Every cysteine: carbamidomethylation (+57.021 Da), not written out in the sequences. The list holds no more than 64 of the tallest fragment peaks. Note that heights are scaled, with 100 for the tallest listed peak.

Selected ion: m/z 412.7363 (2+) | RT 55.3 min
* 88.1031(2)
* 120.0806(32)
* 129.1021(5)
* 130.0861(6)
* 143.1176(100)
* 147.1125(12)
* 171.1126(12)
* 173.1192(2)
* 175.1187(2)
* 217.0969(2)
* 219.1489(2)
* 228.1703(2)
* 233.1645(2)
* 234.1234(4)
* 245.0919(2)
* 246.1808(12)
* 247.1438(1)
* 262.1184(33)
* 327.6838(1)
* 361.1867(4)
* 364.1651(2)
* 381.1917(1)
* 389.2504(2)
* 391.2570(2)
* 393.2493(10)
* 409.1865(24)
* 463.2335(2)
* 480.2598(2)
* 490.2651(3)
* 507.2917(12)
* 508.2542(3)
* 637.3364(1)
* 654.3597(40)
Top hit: GLFNFVK
Certainty: 0.99
Chemical formula: C41H61N9O9 | From protein: Potassium binding protein Kbp (kbp, P0ADE6) | Residues: 2-8 | Taxon: Escherichia coli | Measured neutral mass: 823.458 Da
Matched peaks: {"y1 +K": 147.1125, "y2 +V": 246.1808, "y3 +F": 393.2493, "y4 +N": 507.2917, "y5 +F": 654.3597, "y5++": 327.6838, "b2 +GL": 171.1126, "y1-H2O": 129.1021, "y1-NH3": 130.0861, "y2-H2O": 228.1703, "y4-NH3": 490.2651, "y5-NH3": 637.3364, "a2": 143.1176, "int. FV-CO": 219.1489, "int. FN-CO": 234.1234, "int. FV": 247.1438, "int. FN": 262.1184, "int. NFV": 361.1867, "int. FNF": 409.1865, "int. FNFV": 508.2542, "imm. F": 120.0806}

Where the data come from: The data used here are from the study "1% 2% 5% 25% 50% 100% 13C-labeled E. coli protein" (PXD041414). Species: Escherichia coli. Escherichia coli was grown in M9 medium with glucose at several 13C atom abundances (natural abundance up to 99%) to provide partially labelled proteomes for developing and testing Aerith, a software tool that simulates and visualises isotopic envelopes of labelled peptides and metabolites. A few 50% runs were re-acquired with different precursor isolation windows. Conditions of this sample: material: cells; medium: M9 minimal medium with glucose; extract: TCA-acetone protein extract, FASP tryptic digest; treatment: 13C-glucose labelling; dose: 5% 13C atom abundance. The protease used was trypsin. Instrument: Orbitrap Fusion, HCD.